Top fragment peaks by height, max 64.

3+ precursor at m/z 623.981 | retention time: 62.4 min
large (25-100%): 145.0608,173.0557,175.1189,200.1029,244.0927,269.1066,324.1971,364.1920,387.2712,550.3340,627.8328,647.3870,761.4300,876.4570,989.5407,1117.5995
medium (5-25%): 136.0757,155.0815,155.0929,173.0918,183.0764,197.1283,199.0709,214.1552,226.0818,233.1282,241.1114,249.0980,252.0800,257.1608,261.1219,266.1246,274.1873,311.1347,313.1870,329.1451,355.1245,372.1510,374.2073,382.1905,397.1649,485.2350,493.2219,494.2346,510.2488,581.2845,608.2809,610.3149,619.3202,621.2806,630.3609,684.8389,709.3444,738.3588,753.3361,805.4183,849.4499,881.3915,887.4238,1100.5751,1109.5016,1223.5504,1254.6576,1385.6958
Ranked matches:
1) [Carbamyl]-EAQIMHQLDNPYIVR: 0.99
Modified residues: carbamylation on the N-terminus
Molecular formula: C81H128N24O25S
Matched intensity: 84%
Cleavages seen: 14 of 14
Protein: Tyrosine-protein kinase ZAP-70 (ZAP70, P43403)
Protein's organism: Homo sapiens
Residues the ladder does not order: none
Assignments: y1 at 175.1189, y2 at 274.1873, y3 at 387.2712, y4 at 550.3340, y5 at 647.3870, y5^2 at 324.1971, y6 at 761.4300, y7 at 876.4570, y8 at 989.5407, y9 at 1117.5995, y10 at 1254.6576, y10^2 at 627.8328, y11 at 1385.6958, y14^2 at 849.4499, b1 at 173.0557, b2 at 244.0927, b3 at 372.1510, b4 at 485.2350, b6 at 753.3361, b7 at 881.3915, b9 at 1109.5016, b10 at 1223.5504, y2-17 at 257.1608, y5-17 at 630.3609, y9-17 at 1100.5751, y10-17^2 at 619.3202, y11-17^2 at 684.8389, y13-17^2 at 805.4183, b2-18 at 226.0818, b3-17 at 355.1245, a1 at 145.0608, AQ internal at 200.1029, PY-28 internal at 233.1282, MH-28 internal at 241.1114, PY internal at 261.1219, HQ internal at 266.1246, MH internal at 269.1066, AQI internal at 313.1870, PYI internal at 374.2073, IMH internal at 382.1905, MHQ internal at 397.1649, HQLD internal at 494.2346, QIMH internal at 510.2488, immonium Y at 136.0757

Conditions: This sample is of Homo sapiens origin. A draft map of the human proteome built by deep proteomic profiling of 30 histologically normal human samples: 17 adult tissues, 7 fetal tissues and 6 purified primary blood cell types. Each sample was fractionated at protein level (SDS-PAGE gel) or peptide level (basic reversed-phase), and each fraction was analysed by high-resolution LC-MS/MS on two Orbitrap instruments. Experimental condition: clinical group: histologically normal; time: adult; material: CD4+ T cells; extract: basic reversed-phase peptide fractionation; method: basic reversed-phase fractionation, LTQ Orbitrap Elite; fraction: 08. Proteins were cut into peptides with trypsin. The spectra were recorded with HCD fragmentation.